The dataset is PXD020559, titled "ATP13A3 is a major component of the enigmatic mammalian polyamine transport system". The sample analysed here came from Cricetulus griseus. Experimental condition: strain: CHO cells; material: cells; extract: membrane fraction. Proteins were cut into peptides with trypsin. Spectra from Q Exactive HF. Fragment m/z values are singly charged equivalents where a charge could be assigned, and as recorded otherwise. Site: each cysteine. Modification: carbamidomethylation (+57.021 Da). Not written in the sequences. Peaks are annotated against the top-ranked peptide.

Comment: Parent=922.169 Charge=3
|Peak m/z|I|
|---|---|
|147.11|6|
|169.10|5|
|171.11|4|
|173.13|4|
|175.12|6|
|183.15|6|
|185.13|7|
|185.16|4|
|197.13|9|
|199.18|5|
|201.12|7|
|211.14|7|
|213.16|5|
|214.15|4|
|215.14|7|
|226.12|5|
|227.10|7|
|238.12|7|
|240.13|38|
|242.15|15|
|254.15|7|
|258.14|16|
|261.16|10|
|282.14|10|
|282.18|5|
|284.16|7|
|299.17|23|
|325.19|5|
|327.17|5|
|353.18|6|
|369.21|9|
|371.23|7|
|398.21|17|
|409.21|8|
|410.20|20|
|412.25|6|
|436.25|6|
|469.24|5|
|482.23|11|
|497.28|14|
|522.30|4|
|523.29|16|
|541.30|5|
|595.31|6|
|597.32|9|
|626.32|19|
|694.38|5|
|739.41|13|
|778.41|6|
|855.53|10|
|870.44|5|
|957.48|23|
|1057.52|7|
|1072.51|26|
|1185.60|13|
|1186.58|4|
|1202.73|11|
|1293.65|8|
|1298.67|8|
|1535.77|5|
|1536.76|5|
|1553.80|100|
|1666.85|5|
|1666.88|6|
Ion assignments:
147.11 y1 +K
261.16 y2 +N
398.21 y3 +H
497.28 y4 +V
626.32 y5 +E
739.41 y6 +L
870.44 y7 +M
957.48 y8 +S
1072.51 y9 +D
1185.60 y10 +L
1298.67 y11 +L
1553.80 y14 +PSA
1666.88 y15 +L
258.14 b3 +ASV
1535.77 y14-18
1536.76 y14-17
240.13 b3-18
541.30 b6-18
171.11 int(GL)
173.13 int(LS-28)
183.15 int(LP-28)
185.13 int(AL)
185.16 int(VL-28)
197.13 int(TL-18)
201.12 int(LS)
211.14 int(LP)
213.16 int(VL)
214.15 int(LQ-28)
215.14 int(TL)
242.15 int(LQ)
299.17 int(LQG)
369.21 int(LPSA)
412.25 int(LQGL)
597.32 int(PSALLD)
Suggested sequence: ASVLSTLQGLQLPSALLDSMLEVHNK, probability 0.99
Modified residues: none | Formula: C121H206N32O39S | Calculated mass: 2763.4841 Da | Order taken from the database: A1-V3, L4-Q11, P13-A15